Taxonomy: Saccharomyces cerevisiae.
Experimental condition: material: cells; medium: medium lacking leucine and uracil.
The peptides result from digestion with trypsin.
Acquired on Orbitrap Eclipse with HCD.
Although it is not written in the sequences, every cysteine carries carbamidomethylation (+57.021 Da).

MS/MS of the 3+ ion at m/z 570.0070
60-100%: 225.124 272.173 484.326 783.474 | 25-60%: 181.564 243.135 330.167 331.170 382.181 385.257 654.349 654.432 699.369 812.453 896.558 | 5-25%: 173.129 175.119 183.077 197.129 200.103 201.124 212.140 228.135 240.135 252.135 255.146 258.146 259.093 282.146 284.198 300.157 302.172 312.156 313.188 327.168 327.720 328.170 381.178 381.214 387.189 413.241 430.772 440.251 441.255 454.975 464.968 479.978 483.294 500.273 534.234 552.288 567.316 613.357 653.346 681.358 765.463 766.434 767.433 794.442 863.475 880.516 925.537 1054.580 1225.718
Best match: AQLK[Acetyl]SEIIEK[Acetyl]VIPR
Reliability: 90%
Modified residues: acetylation on K4 and acetylation on K10
Chemical formula: C77H134N20O23
Calculated monoisotopic mass: 1706.9931 Da
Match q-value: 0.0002
Protein's organism: Saccharomyces cerevisiae
Neutral mass: 1706.999 Da
Ion assignments: 175.119 = y1, 272.173 = y2, 385.257 = y3, 484.326 = y4, 654.432 = y5, 327.720 = y5(2+), 783.474 = y6, 896.558 = y7, 1225.718 = y10, 613.357 = y10(2+), 200.103 = b2, 313.188 = b3, 483.294 = b4, 699.369 = b6, 812.453 = b7, 925.537 = b8, 1054.580 = b9, 255.146 = y2-NH3, 765.463 = y6-H2O, 183.077 = b2-NH3, 681.358 = b6-H2O, 794.442 = b7-H2O, 225.124 = EI-H2O internal, 240.135 = K[Acetyl]S-H2O internal, 243.135 = EI internal, 258.146 = K[Acetyl]S internal, 282.146 = EK[Acetyl]-H2O internal, 284.198 = LK[Acetyl] internal, 300.157 = EK[Acetyl] internal, 312.156 = SEI-H2O internal, 330.167 = SEI internal, 387.189 = K[Acetyl]SE internal, 413.241 = IEK[Acetyl] internal, 500.273 = LK[Acetyl]SE internal